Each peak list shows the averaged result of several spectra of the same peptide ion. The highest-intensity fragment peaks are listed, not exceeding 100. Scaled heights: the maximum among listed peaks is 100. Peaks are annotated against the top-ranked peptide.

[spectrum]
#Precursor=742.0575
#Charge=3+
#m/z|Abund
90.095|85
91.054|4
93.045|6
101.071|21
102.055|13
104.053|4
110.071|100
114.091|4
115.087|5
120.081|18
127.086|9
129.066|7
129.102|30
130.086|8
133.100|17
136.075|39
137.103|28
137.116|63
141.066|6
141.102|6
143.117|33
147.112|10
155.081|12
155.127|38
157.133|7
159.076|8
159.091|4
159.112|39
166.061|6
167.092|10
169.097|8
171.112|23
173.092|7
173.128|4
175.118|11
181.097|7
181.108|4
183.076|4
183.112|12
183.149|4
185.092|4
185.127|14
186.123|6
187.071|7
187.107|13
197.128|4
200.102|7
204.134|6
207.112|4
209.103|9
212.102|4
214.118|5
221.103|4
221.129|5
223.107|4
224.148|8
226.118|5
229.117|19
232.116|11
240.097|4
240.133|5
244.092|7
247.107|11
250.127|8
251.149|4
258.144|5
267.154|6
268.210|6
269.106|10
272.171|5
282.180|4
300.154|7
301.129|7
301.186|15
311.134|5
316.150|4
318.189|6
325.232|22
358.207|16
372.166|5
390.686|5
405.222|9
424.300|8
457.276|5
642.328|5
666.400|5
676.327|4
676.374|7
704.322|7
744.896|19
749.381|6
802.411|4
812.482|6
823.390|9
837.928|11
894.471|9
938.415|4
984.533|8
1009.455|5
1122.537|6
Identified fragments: y1 +K(+8.01) 155.127, y2 +Y 318.189, y3 +S 405.222, y6 +GTL 676.374, y7 +K(+8.01) 812.482, y9 +GD 984.533, b2 +LD 229.117, b3 +A 300.154, y1-H2O 137.116, y14-NH3 2+ 744.896, internal TVG-H2O 240.133, internal TVG 258.144, internal YHA 372.166, imm(Q) 101.071, imm(H) 110.071, imm(Y) 136.075
Peptide call: LDAQQYHALTVGDK(+8.01)GTLSYK(+8.01)
Est. probability: 0.90
Modified residues: a heavy SILAC label on K14 and a heavy SILAC label on K20; Formula: C86[13C]12H154N22[15N]4O32; Intensity explained: 31%; Bonds covered: 8 of 19; Protein: Uncharacterized protein YhhM (yhhM, P37615); Protein positions: 89-108

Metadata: Source species: Escherichia coli. Ions fragmented via HCD.